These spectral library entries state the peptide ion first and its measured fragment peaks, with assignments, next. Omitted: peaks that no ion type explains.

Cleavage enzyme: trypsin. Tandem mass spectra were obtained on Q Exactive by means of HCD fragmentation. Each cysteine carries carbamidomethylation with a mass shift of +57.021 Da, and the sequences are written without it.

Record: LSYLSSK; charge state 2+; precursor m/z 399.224
129.1026 ... 42 [y1-H2O]
136.0764 ... 61 [immonium Y]
147.1128 ... 33 [y1]
173.1285 ... 53 [a2]
201.1238 ... 32 [b2]
216.1360 ... 13 [y2-H2O]
223.1084 ... 23 [int SY-CO]
234.1451 ... 32 [y2]
251.1033 ... 21 [int SY]
321.1778 ... 77 [y3]
346.1774 ... 12 [b3-H2O]
364.1879 ... 17 [b3]
416.2469 ... 10 [y4-H2O]
434.2596 ... 45 [y4]
597.3263 ... 51 [y5]
684.3590 ... 100 [y6]
P(correct): 99%

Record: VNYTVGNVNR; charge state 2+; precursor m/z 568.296
136.0761 ... 58 [immonium Y]
175.1193 ... 16 [y1]
197.0933 ... 25 [b2-NH3]
214.1191 ... 80 [b2]
272.1317 ... 13 [y2-NH3]
559.2935 ... 100 [y5]
658.3619 ... 67 [y6]
759.4120 ... 77 [y7]
922.4725 ... 82 [y8]
1036.5123 ... 20 [y9]
P(correct): 99%

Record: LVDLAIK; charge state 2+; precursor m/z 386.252
129.1024 ... 14 [y1-H2O]
130.0863 ... 10 [y1-NH3]
147.1129 ... 26 [y1]
157.1335 ... 4 [int LA-CO]
185.1280 ... 4 [int LA]
185.1650 ... 100 [a2]
201.1239 ... 10 [int DL-CO]
213.1598 ... 13 [b2]
215.1022 ... 2 [int VD]
229.1183 ... 35 [int DL]
242.1866 ... 3 [y2-H2O]
260.1969 ... 30 [y2]
300.1554 ... 72 [int DLA]
328.1865 ... 18 [b3]
331.2336 ... 19 [y3]
399.2237 ... 21 [int VDLA]
413.2384 ... 7 [int DLAI]
444.3202 ... 23 [y4]
484.3095 ... 1 [a5]
512.3076 ... 4 [b5]
541.3369 ... 1 [y5-H2O]
542.3189 ... 2 [y5-NH3]
559.3450 ... 77 [y5]
658.4148 ... 43 [y6]
P(correct): 99%

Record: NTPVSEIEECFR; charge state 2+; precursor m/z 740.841
133.0438 ... 7 [immonium C(cam)]
169.1340 ... 43 [int PV-CO]
175.1192 ... 9 [y1]
188.1035 ... 21 [a2]
197.1288 ... 16 [int PV]
216.0978 ... 13 [b2]
611.2592 ... 10 [y4]
633.3046 ... 15 [y10++]
853.3845 ... 27 [y6]
982.4194 ... 10 [y7]
1069.4651 ... 100 [y8]
1168.5149 ... 18 [y9]
1265.5789 ... 58 [y10]
P(correct): 99%

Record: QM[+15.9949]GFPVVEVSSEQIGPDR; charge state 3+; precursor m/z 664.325
102.0552 ... 36 [immonium E]
120.0812 ... 21 [immonium F]
175.1187 ... 45 [y1]
229.1185 ... 20 [int VE]
444.2188 ... 98 [y4]
480.1925 ... 39 [b4]
513.2452 ... 25 [b5-CH4SO]
557.3019 ... 43 [y5]
658.3000 ... 16 [b6-H2O]
676.3088 ... 45 [b6]
685.3608 ... 32 [y6]
775.3770 ... 33 [b7]
814.4017 ... 20 [y7]
887.3943 ... 13 [b8-NH3]
901.4339 ... 44 [y8]
904.4226 ... 30 [b8]
988.4664 ... 100 [y9]
1087.5328 ... 22 [y10]
1216.5702 ... 18 [y11]
P(correct): 99%